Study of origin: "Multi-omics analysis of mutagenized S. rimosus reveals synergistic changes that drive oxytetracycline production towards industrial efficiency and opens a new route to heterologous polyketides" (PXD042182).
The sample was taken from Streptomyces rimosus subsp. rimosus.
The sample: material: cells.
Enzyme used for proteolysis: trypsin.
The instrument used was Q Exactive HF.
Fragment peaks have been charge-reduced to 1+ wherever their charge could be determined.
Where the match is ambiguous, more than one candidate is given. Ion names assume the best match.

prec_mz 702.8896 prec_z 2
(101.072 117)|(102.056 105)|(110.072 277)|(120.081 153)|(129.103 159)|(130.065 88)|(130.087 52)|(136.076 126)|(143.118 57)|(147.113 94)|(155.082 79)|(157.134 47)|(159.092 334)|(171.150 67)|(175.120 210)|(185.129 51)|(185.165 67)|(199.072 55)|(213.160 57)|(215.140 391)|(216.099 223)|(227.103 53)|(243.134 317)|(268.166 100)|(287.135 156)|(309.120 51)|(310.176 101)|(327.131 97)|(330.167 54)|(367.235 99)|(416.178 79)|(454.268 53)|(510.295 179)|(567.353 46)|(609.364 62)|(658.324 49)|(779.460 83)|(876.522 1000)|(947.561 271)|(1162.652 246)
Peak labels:
| m/z | ion |
|---|---|
| 147.113 | y1 +K |
| 310.176 | y2 +Y |
| 510.295 | y4 +SL |
| 609.364 | y5 +V |
| 779.460 | y7 +GL |
| 876.522 | y8 +P |
| 947.561 | y9 +A |
| 1162.652 | y11 +SQ |
| 243.134 | b2 +IE |
| 330.167 | b3 +S |
| 129.103 | y1-H2O |
| 130.087 | y1-NH3 |
| 215.140 | a2 |
| 155.082 | int PG |
| 185.165 | int LV-CO |
| 213.160 | int LV |
| 216.099 | int SQ |
| 268.166 | int PGL |
| 287.135 | int SQA |
| 367.235 | int PGLV |
| 416.178 | int ESQA |
| 454.268 | int PGLVS |
| 567.353 | int PGLVSL |
| 101.072 | immonium Q |
| 102.056 | immonium E |
| 136.076 | immonium Y |
Match: IESQAPGLVSLYK
Confidence in the match: 0.99
Modified residues: none
Formula: C64H105N15O20
Theoretical neutral mass: 1403.7660 Da
Precursor error: -1.0 ppm
Matched intensity: 73%
Bonds covered: 9 of 12
Source protein: von Willebrand factor type A domain protein (SRIMR7_20300, A0ABY3Z3F5)
Residues: 258-270
Protein's organism: Streptomyces rimosus
Order not shown by the fragments: I1-E2, G7-L8, S10-L11